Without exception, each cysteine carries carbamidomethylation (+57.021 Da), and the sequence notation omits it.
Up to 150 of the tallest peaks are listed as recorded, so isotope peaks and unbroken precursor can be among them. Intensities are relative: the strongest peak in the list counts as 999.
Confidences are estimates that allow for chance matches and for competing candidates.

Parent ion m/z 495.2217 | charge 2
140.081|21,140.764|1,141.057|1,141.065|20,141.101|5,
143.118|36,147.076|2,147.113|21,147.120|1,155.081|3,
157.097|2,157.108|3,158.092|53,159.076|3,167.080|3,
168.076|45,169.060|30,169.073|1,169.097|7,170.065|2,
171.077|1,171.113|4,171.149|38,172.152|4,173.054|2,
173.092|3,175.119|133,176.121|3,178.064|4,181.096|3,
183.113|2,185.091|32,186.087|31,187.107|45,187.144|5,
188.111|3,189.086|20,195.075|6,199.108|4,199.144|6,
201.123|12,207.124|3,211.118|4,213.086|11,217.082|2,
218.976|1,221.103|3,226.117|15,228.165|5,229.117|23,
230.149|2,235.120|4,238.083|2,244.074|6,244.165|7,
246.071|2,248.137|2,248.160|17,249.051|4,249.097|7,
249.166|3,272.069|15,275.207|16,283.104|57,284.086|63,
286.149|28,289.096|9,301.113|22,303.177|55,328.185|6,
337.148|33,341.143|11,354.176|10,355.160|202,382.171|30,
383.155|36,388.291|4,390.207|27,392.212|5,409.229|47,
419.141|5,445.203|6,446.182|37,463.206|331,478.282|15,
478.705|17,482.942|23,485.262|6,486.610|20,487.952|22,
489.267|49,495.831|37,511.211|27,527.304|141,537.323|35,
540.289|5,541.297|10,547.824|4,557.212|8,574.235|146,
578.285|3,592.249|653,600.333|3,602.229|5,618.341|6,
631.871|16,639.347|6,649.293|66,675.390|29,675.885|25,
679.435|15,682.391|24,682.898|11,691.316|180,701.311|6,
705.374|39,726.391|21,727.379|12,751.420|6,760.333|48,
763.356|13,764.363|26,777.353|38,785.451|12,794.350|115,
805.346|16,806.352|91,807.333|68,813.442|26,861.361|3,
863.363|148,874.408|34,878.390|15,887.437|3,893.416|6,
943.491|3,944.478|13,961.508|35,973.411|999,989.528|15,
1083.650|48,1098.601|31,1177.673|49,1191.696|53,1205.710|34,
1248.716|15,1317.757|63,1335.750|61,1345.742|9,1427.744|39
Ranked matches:
1) DPQCPSGTK (0.85)
Molecular formula: C39H64N12O16S
Precursor error: +0.5 ppm
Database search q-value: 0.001
Taxon: Homo sapiens
Neutral mass: 988.429 Da
Interpreted peaks: y6 649.29; y5 489.27; y7-NH3 760.33; y7 777.35; y8 874.41; a2 185.09; y1 147.11; y2 248.16; b3 341.14; b2 213.09; b2-H2O 195.08; y4 392.21; y2 isotope 249.17; y2-H2O 230.15

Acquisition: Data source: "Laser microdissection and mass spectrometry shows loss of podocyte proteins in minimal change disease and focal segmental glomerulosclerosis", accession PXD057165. The material is from Homo sapiens. FFPE kidney sections on PEN slides, deparaffinized; glomeruli laser-microdissected; proteins extracted by heating at 98°C in Tris/zwittergent, reduced with TCEP, alkylated with iodoacetamide, digested with trypsin/LysC; label-free LC-MS/MS on Q Exactive. Sample details: material: kidney glomeruli (laser-microdissected, FFPE biopsy); clinical group: membranous nephropathy. The protease here was trypsin. MS/MS acquired on Q Exactive.